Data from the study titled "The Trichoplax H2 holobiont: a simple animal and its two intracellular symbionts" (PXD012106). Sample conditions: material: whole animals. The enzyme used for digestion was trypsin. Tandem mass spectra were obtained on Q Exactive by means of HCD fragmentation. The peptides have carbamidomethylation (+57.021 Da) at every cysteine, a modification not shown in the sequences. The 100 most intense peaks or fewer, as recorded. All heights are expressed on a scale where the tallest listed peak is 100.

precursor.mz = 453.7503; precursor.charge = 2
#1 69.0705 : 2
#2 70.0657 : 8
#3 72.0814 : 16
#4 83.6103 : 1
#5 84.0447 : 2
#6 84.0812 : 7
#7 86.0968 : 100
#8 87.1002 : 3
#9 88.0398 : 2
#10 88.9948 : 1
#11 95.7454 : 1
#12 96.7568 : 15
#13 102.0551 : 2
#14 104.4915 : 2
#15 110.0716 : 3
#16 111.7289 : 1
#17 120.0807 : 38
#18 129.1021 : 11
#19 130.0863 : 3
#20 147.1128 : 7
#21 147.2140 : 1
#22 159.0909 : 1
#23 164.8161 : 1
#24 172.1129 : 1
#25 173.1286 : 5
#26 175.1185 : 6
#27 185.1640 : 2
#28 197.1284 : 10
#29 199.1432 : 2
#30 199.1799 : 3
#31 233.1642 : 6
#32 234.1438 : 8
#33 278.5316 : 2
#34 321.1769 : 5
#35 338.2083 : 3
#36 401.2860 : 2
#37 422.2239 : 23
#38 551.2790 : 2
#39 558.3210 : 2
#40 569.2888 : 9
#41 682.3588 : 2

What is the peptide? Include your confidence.
(pyro)-QLLFTSSK (confidence 0.99)

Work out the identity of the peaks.
86.0968 imm(L/I)
120.0807 imm(F)
422.2239 y4+
129.1021 y1-H2O+
197.1284 a2+
569.2888 y5+
234.1438 y2+
147.1128 y1+
84.0812 imm(K-NH3)
321.1769 y3+
130.0863 y1-NH3+
87.1002 imm(L/I) isotope
338.2083 b3+
84.0447 a1+
551.2790 y5-H2O+

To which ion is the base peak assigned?
Peak at m/z 86.0968, assigned imm(L/I): the immonium ion of leucine or isoleucine.